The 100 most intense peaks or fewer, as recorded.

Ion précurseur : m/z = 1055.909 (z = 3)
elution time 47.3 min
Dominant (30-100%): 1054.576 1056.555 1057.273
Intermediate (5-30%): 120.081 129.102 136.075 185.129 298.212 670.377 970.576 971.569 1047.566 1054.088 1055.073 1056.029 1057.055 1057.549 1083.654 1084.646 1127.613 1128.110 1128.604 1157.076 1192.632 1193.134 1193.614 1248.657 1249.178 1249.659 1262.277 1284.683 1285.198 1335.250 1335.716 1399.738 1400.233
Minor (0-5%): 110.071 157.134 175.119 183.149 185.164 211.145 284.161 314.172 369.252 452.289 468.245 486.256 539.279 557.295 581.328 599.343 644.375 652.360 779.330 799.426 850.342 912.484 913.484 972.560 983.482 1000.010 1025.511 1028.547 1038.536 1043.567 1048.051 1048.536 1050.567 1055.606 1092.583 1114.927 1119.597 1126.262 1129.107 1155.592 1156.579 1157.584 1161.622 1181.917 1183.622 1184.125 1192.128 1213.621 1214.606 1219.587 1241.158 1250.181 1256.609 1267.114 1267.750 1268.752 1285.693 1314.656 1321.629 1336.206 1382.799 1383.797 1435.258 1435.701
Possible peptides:
1. LALAETALEFPEEQQLDAILPTKAVGELR (0.99)
Calculated mass: 3164.6969 Da
Explained intensity: 23%
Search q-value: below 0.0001
From protein: Beta sliding clamp (Amuc_0816, B2UQB4)
Residues: 176-204
Taxon: Akkermansia muciniphila
Measured neutral mass: 3164.705 Da
Residues the ladder does not order: L1-A2, E5-T6, P11-L16, D17-I19, P21-K23, A24-L28
Annotation: 120.081 -> imm(F); 157.134 -> a2; 175.119 -> y1; 185.129 -> b2; 298.212 -> b3; 314.172 -> y6-NH3++; 369.252 -> b4; 581.328 -> b6-H2O; 599.343 -> b6; 644.375 -> y6; 652.360 -> b7-H2O; 670.377 -> b7; 970.576 -> y9; 1054.088 -> y19++; 1083.654 -> y10; 1127.613 -> y20++; 1128.110 -> y20++ iso1; 1128.604 -> y20++ iso2; 1129.107 -> y20++ iso3; 1183.622 -> y21-NH3++; 1184.125 -> y21-NH3++ iso1; 1192.128 -> y21++; 1248.657 -> y22++; 1382.799 -> y13; 1383.797 -> y13 iso1

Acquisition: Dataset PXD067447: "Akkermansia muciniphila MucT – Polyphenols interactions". In terms of species, the sample is from Akkermansia muciniphila ATCC BAA-835. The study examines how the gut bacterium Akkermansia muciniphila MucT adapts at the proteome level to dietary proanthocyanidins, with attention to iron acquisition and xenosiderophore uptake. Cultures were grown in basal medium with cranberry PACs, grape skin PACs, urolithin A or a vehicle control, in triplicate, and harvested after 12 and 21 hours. Recorded for this sample: strain: MucT (ATCC BAA-835); material: cells; medium: basal medium; treatment: vehicle control; time: 21 h. Enzyme: trypsin. The instrument in this experiment was Orbitrap Exploris 480; ions were fragmented by HCD.